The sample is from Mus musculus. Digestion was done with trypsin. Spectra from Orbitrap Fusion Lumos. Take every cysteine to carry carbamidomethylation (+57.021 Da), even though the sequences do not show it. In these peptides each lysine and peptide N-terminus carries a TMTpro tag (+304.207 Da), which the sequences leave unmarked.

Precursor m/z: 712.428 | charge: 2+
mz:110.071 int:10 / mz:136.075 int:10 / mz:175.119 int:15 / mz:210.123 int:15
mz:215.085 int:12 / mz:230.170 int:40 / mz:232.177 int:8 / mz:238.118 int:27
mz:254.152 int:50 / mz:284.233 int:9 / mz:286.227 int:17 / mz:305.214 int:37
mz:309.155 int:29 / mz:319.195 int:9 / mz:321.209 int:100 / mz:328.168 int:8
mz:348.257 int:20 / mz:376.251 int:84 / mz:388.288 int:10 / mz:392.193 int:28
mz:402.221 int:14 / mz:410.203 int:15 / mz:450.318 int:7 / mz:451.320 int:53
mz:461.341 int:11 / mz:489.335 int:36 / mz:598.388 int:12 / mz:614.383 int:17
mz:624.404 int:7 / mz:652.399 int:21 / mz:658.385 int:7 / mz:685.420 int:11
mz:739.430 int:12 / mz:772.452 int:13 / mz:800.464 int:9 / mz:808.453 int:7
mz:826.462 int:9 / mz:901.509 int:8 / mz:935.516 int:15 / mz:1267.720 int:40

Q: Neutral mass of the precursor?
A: Subtract 1.00728 from the m/z and multiply the result by 2: 1422.841 Da.

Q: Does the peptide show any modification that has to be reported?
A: No modification to report.

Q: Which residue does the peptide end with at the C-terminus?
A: K = lysine.

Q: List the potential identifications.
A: AIYSSFK
Match probability: 99%

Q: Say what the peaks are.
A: 136.08 -> Y immonium, 305.21 -> intact tag, 348.26 -> a1, 376.25 -> b1, 451.32 -> y1, 461.34 -> a2, 489.34 -> b2, 598.39 -> y2, 624.40 -> a3, 652.40 -> b3, 685.42 -> y3, 739.43 -> b4, 772.45 -> y4, 808.45 -> b5-H2O, 826.46 -> b5, 935.52 -> y5

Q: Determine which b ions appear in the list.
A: b1, b2, b3, b4 and b5.

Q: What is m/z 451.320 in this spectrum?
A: m/z 451.320: y1, the last residue (K), charge 1+.

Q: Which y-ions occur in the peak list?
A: y1, y2, y3, y4 and y5.